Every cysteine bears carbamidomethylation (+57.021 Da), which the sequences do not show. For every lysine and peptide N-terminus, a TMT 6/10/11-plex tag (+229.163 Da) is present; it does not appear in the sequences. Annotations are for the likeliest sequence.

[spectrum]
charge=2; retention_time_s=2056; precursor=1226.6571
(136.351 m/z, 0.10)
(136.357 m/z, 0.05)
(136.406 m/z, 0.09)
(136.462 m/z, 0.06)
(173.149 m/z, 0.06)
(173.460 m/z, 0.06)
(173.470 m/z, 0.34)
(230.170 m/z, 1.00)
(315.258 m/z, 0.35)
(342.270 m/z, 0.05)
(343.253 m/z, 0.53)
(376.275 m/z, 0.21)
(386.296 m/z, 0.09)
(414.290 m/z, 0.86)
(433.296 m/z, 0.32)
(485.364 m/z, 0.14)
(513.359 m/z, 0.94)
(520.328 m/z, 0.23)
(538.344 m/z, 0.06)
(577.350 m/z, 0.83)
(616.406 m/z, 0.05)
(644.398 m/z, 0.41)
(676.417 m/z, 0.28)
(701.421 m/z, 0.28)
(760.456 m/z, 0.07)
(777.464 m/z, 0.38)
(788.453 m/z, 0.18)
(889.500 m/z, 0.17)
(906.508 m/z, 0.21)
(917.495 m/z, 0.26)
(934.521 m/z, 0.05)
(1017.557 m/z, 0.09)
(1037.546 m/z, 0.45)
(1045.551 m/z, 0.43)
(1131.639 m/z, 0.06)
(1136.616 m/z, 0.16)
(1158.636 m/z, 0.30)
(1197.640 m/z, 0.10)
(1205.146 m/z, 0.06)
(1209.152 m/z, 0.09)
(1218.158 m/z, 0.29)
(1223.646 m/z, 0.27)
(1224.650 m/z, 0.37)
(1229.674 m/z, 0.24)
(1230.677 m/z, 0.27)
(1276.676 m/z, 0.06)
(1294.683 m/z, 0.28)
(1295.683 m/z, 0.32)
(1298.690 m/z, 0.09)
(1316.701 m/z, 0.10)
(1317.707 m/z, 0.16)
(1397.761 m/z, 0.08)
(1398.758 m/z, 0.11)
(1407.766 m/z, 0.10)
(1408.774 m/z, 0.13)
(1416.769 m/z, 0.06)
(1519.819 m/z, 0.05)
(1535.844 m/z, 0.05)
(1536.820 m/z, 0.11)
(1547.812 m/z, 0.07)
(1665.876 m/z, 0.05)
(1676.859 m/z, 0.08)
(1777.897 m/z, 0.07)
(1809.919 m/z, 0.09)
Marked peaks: 376.275 is y1 +K; 433.296 is y2 +G; 520.328 is y3 +S; 577.350 is y4 +G; 676.417 is y5 +V; 777.464 is y6 +T; 906.508 is y7 +E; 1037.546 is y8 +M; 1136.616 is y9 +V; 1223.646 is y10 +S; 1294.683 is y11 +A; 1407.766 is y12 +L; 343.253 is b1 +I; 414.290 is b2 +A; 513.359 is b3 +V; 644.398 is b4 +M; 701.421 is b5 +G; 788.453 is b6 +S; 917.495 is b7 +E; 1045.551 is b8 +Q; 1158.636 is b9 +L; 1229.674 is b10 +A; 1316.701 is b11 +S; 1276.676 is y11-H2O; 1298.690 is b11-H2O; 1397.761 is b12-H2O; 1398.758 is b12-NH3; 315.258 is a1; 386.296 is a2; 485.364 is a3; 616.406 is a4; 760.456 is a6; 889.500 is a7; 1017.557 is a8; 230.170 is cleaved tag; 1224.650 is y10 13C; 1230.677 is b10 13C; 1295.683 is y11 13C; 1317.707 is b11 13C; 1408.774 is y12 13C
What it could be:
1. IAVMGSEQLASVMETVGSGK - 99%
Formula: C99[13C]8H184N24[15N]2O34S2
Mass error: -5.0 ppm
Explained intensity: 85%
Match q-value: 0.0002
Protein's organism: Chaetomium thermophilum
Stretches of unproven order: none

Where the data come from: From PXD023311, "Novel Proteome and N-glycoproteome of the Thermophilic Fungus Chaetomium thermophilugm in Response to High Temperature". The sample comes from Thermochaetoides thermophila. Recorded for this sample: strain: CGMCC 3.17990; material: mycelium; medium: CCM medium; time: 3 days growth; temperature: 30, 50 and 55 °C mixed in one TMT set; fraction: 15. Protease used: trypsin. The measurements used Q Exactive Plus as the mass spectrometer and HCD for fragmentation.